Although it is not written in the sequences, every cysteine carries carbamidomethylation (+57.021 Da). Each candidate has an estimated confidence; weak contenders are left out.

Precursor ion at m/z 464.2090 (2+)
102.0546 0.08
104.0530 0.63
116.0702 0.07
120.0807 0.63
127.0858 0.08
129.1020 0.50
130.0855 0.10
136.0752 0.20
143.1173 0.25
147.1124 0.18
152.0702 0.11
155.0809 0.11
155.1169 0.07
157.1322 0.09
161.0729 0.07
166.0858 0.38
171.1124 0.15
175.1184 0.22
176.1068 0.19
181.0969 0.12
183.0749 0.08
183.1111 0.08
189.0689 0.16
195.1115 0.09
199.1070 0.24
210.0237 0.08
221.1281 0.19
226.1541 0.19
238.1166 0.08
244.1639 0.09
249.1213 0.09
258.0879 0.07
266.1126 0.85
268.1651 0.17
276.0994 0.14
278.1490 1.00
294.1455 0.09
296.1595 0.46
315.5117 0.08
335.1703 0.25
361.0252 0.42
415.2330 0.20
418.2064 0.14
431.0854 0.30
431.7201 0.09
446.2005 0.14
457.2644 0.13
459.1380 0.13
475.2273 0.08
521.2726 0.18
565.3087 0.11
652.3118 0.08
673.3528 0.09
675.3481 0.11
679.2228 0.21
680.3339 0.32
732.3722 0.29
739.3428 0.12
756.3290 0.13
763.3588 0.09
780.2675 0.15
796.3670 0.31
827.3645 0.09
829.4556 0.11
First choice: MGSMGGLM[Oxidation]K
P(correct): 0.98
PTMs: oxidation on M8
Molecular formula: C36H66N10O12S3
Mass error: +1.1 ppm
Explained intensity: 24%
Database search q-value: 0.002
Precursor neutral mass: 926.403 Da
Order not shown by the fragments: G5-L7
Annotated peaks:
| m/z | ion |
|---|---|
| 104.0530 | imm M |
| 129.1020 | y1-H2O |
| 130.0855 | y1-NH3 |
| 147.1124 | y1 |
| 161.0729 | a2 |
| 189.0689 | b2 |
| 258.0879 | b3-H2O |
| 276.0994 | b3 |
| 294.1455 | y2 |
| 521.2726 | y5 |
| 652.3118 | y6 |
| 675.3481 | y7-CH4SO |
| 732.3722 | y8-CH4SO |
| 739.3428 | y7 |
| 796.3670 | y8 |

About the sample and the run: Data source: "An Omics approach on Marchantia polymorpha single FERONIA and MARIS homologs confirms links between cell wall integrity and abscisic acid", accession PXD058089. Biological source: Marchantia polymorpha. Peptides were generated by digestion with trypsin. Instrument: Q Exactive Plus (fragmentation by HCD).